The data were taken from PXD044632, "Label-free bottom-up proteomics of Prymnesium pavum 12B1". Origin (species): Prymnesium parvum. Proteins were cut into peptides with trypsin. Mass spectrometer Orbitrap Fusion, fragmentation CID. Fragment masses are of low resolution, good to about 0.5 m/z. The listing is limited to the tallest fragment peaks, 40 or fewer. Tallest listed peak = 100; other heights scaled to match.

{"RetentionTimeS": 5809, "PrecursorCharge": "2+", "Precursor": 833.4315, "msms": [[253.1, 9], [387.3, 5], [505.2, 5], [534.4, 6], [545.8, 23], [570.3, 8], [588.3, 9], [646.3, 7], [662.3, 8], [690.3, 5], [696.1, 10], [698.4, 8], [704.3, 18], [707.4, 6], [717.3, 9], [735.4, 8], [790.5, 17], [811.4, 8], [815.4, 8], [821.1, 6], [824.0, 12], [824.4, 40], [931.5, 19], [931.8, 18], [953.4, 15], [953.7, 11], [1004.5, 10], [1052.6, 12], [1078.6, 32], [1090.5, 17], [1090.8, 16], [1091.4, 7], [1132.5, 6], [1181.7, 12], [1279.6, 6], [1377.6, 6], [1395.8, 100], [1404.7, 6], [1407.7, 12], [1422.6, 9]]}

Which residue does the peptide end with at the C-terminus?
Arginine, written R.

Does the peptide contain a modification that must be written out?
None to report.

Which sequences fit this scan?
* LGQADEVYQQFVLR	99%

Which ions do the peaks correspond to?
387.3 → y3
534.4 → y4
662.3 → y5
790.5 → y6
824.4 → parent-H2O^2
953.4 → y7
1004.5 → b9
1052.6 → y8
1132.5 → b10
1181.7 → y9
1279.6 → b11

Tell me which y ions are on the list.
y3, y4, y5, y6, y7, y8 and y9.

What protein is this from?
NAD-dependent epimerase/dehydratase domain-containing protein (AB1Y20_012236, A0AB34IRJ8), residues 97 to 110.

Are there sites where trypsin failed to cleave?
Count: 0.